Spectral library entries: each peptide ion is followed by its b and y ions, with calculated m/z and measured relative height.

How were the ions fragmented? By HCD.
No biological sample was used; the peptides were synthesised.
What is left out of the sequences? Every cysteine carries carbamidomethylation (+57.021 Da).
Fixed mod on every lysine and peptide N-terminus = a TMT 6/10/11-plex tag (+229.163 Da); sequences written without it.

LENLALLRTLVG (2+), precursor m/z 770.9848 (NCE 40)
175.108;90 (y2), 343.254;529 (b1), 472.297;420 (b2), 545.341;110 (y5), 576.869;180 (b8^2),
586.340;509 (b3), 627.393;140 (b9^2), 658.425;80 (y6), 683.935;130 (b10^2), 699.424;480 (b4),
733.469;50 (b11^2), 770.461;999 (b5), 842.546;220 (y8), 883.545;609 (b6), 955.630;90 (y9),
996.629;160 (b7), 1069.673;270 (y10), 1198.715;250 (y11)

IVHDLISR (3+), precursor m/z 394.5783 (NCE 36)
175.119;410 (y1), 262.151;160 (y2), 290.194;210 (b3^2), 343.254;809 (b1), 347.708;340 (b4^2),
370.706;60 (y6^2), 375.235;250 (y3), 442.323;999 (b2), 488.319;380 (y4), 579.382;30 (b3),
603.346;370 (y5), 694.409;60 (b4), 740.405;40 (y6), 839.473;20 (y7)

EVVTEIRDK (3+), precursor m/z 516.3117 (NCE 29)
359.213;30 (b1), 376.276;30 (y1), 380.748;999 (y4^2), 458.281;20 (b2), 491.303;60 (y2),
528.816;40 (b7^2), 545.327;10 (y7^2), 557.350;50 (b3), 586.330;40 (b8^2), 594.861;50 (y8^2),
658.397;30 (b4), 787.440;340 (b5)

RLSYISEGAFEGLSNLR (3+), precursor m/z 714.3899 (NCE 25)
175.119;230 (y1), 193.639;40 (b1^2), 250.181;10 (b2^2), 288.203;60 (y2), 293.697;50 (b3^2),
375.229;170 (b4^2), 386.271;20 (b1), 402.246;80 (y3), 431.771;260 (b5^2), 468.251;70 (y8^2),
475.287;260 (b6^2), 489.278;290 (y4), 539.808;669 (b7^2), 568.319;819 (b8^2), 586.387;20 (b3),
602.362;130 (y5), 603.838;999 (b9^2), 659.383;959 (y6), 677.372;460 (b10^2)

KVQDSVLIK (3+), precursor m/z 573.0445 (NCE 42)
294.218;210 (b1^2), 343.752;100 (b2^2), 376.276;789 (y1), 407.781;120 (b3^2), 465.295;999 (b4^2),
489.360;450 (y2), 508.811;679 (b5^2), 558.345;350 (b6^2), 587.428;120 (b1), 602.444;350 (y3),
614.887;290 (b7^2), 671.429;30 (b8^2), 686.497;50 (b2), 701.512;60 (y4), 788.544;190 (y5),
814.555;20 (b3), 903.571;50 (y6), 929.582;120 (b4), 1016.614;90 (b5), 1031.630;50 (y7),
1115.682;70 (b6), 1130.698;40 (y8), 1228.767;40 (b7)

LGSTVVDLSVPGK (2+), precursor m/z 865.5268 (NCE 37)
343.254;120 (b1), 376.276;130 (y1), 400.276;70 (b2), 433.297;40 (y2), 487.308;90 (b3),
530.350;999 (y3), 588.355;190 (b4), 629.418;90 (y4), 687.424;210 (b5), 716.450;70 (y5),
786.492;110 (b6), 829.534;110 (y6), 901.519;360 (b7), 944.561;50 (y7), 1014.603;110 (b8),
1043.630;40 (y8), 1101.635;170 (b9), 1142.698;10 (y9), 1200.704;40 (b10), 1387.799;10 (y12)

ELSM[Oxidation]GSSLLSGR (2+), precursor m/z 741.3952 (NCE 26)
175.119;370 (y1), 232.140;100 (y2), 319.172;220 (y3), 359.213;999 (b1), 432.257;130 (y4),
472.297;689 (b2), 559.329;340 (b3), 632.373;130 (y6), 706.364;140 (b4), 719.405;240 (y7),
763.386;130 (b5), 776.426;400 (y8), 923.461;220 (y9), 937.450;250 (b7), 1010.494;480 (y10),
1123.578;609 (y11), 1163.618;440 (b9), 1250.650;120 (b10), 1307.671;260 (b11)

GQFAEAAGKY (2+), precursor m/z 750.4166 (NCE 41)
287.192;480 (b1), 415.250;819 (b2), 539.339;170 (y2), 562.319;669 (b3), 596.361;410 (y3),
633.356;579 (b4), 659.880;30 (b9^2), 667.398;340 (y4), 738.435;290 (y5), 762.398;999 (b5),
833.435;539 (b6), 867.477;150 (y6), 904.473;270 (b7), 938.514;140 (y7), 961.494;100 (b8),
1085.583;80 (y8)

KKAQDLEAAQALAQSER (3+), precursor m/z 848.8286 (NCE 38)
175.119;350 (y1), 304.162;20 (y2), 391.194;40 (y3), 472.847;40 (b2^2), 508.365;30 (b3^2),
519.252;40 (y4), 572.394;80 (b4^2), 587.428;80 (b1), 590.289;90 (y5), 629.908;999 (b5^2),
686.450;90 (b6^2), 703.373;70 (y6), 750.971;320 (b7^2), 774.410;130 (y7), 786.490;160 (b8^2),
822.008;200 (b9^2), 886.038;240 (b10^2), 902.469;100 (y8), 921.556;220 (b11^2), 973.506;110 (y9),
978.098;40 (b12^2), 979.529;30 (y16^2), 1013.617;30 (b13^2), 1044.543;200 (y10), 1173.586;100 (y11),
1286.670;310 (y12), 1401.697;40 (y13)

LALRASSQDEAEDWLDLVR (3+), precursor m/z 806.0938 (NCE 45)
175.119;999 (y1), 274.187;120 (y2), 342.242;90 (b4^2), 343.254;350 (b1), 377.760;20 (b5^2),
387.271;889 (y3), 414.291;410 (b2), 421.276;20 (b6^2), 464.793;20 (b7^2), 502.298;170 (y4),
527.375;250 (b3), 528.822;70 (b8^2), 586.335;569 (b9^2), 615.382;100 (y5), 650.857;310 (b10^2),
686.375;130 (b11^2), 750.896;120 (b12^2), 801.462;589 (y6), 808.410;599 (b13^2), 916.489;140 (y7),
1045.531;70 (y8), 1116.568;130 (y9), 1171.663;100 (b9), 1245.611;110 (y10), 1300.706;40 (b10),
1360.638;50 (y11), 1615.812;60 (b13)

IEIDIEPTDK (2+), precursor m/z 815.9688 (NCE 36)
343.254;390 (b1), 376.276;999 (y1), 472.297;549 (b2), 491.303;120 (y2), 585.381;140 (b3),
592.350;30 (y3), 689.403;679 (y4), 700.408;629 (b4), 813.492;150 (b5), 818.446;100 (y5),
931.530;100 (y6), 942.535;200 (b6), 1046.557;60 (y7), 1159.641;20 (y8), 1255.662;20 (b9),
1288.683;20 (y9)